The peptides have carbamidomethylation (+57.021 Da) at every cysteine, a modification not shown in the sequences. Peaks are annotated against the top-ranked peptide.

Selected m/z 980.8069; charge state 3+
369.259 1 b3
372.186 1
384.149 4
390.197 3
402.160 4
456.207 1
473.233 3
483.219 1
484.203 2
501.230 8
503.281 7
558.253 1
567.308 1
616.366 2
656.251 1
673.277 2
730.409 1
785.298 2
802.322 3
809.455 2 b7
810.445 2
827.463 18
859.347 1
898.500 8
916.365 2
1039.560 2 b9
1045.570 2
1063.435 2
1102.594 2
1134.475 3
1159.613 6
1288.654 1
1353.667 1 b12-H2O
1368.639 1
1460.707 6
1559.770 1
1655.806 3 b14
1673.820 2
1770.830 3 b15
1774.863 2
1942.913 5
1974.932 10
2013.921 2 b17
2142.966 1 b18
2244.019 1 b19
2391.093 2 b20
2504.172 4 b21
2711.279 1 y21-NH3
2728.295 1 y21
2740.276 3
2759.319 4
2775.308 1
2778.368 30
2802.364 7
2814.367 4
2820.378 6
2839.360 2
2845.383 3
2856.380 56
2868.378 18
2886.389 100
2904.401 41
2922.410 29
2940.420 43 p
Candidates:
1. LVRPEVDVMCTAFHDNEETFLK(hex)K (confidence 25%)
2. LVRPEVDVMCTAFHDNEETFLKK(hex) (confidence 15%)
Precursor neutral mass: 2939.399 Da

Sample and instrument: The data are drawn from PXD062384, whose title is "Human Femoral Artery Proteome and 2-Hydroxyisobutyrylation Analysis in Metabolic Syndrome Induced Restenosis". The sample originates from Homo sapiens. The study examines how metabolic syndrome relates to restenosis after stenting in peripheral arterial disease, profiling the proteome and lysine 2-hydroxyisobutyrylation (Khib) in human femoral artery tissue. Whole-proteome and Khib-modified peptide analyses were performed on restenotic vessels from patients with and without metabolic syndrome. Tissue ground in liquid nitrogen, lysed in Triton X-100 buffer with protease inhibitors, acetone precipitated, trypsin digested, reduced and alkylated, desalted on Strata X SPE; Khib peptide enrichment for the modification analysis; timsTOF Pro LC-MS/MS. Peptides were generated by digestion with trypsin. Which instrument? timsTOF Pro. These are deconvoluted peaks, so an ion of higher charge, the precursor included, can appear at its 1+ m/z.